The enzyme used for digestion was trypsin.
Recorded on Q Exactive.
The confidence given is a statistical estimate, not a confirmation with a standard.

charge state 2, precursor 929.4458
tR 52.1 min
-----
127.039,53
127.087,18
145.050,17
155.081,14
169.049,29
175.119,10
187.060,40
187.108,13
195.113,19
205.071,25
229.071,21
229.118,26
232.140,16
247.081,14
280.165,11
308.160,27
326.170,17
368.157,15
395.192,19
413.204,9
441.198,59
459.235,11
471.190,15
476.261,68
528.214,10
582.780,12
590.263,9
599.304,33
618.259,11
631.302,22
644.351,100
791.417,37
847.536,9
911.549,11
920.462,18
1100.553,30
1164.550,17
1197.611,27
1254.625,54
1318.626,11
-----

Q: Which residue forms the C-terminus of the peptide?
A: Residue: arginine (R).

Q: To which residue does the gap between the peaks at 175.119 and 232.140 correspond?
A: The distance between the peaks is 57.021, which fits the residue mass of glycine (G), 57.021.

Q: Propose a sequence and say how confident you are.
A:
#1 [Gln->pyro-Glu]-QTIDVGPPM[Oxidation]EFPAPFGR | confident

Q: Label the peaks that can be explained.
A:
| m/z | ion |
|---|---|
| 127.087 | int(GP-CO) |
| 155.081 | int(GP) |
| 175.119 | y1 |
| 195.113 | int(PP) |
| 229.118 | int(ID) |
| 232.140 | y2 |
| 308.160 | b3-H2O |
| 326.170 | b3 |
| 413.204 | a4 |
| 441.198 | b4 |
| 459.235 | y4-NH3 |
| 471.190 | int(PPM[Oxidation]E) |
| 476.261 | y4 |
| 582.780 | y10^2 |
| 599.304 | y11-CH4SO^2 |
| 618.259 | int(PPM[Oxidation]EF) |
| 631.302 | y11^2 |
| 644.351 | y6 |
| 791.417 | y7 |
| 920.462 | y8 |
| 1100.553 | y10-CH4SO |
| 1164.550 | y10 |
| 1197.611 | y11-CH4SO |
| 1254.625 | y12-CH4SO |
| 1318.626 | y12 |

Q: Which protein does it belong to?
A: ATP citrate synthase (AA0117_g249, A0A177DSJ7, Alternaria alternata), residues 281 to 297.